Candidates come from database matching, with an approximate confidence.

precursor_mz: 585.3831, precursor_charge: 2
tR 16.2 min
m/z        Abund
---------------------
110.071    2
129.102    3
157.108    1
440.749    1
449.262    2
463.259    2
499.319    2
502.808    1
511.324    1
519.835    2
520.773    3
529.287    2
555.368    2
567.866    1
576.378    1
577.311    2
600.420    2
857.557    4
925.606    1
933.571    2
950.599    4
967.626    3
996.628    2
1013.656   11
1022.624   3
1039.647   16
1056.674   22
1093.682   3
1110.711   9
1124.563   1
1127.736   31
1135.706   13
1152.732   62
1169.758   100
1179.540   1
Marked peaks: 511.324: b_8-NH3++ | 519.835: b_8++ | 576.378: precursor-H2O++ | 600.420: y_5 | 857.557: y_7 | 950.599: b_7-NH3 | 967.626: b_7 | 996.628: y_8-NH3 | 1013.656: y_8 | 1169.758: precursor
Candidates, best first:
1. RRKERLKAL (90%)
Molecular formula: C50H96N20O12 | Monoisotopic mass: 1168.7517 Da | Mass error: -0.0 ppm | Explained intensity: 41% | Backbone bonds with an ion: 5 of 8 | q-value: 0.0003 | Protein: Coiled-coil domain-containing protein 12 (CCDC12, Q8WUD4) | Position in protein: 17-25 | Order not fixed by the main ion series: K3-E4, R5-K7

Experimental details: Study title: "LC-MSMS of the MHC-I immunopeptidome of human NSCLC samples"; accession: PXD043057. The origin of the sample is Homo sapiens. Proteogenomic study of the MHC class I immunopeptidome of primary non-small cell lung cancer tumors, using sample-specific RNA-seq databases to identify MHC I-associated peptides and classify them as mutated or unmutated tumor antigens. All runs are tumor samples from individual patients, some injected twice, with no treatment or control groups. Sample details: material: lung tumor tissue; clinical group: non-small cell lung carcinoma; extract: MHC class I immunoprecipitation (W6/32), eluted peptides. Which protease was used? None; the peptides were measured undigested. Spectra from orbitrap.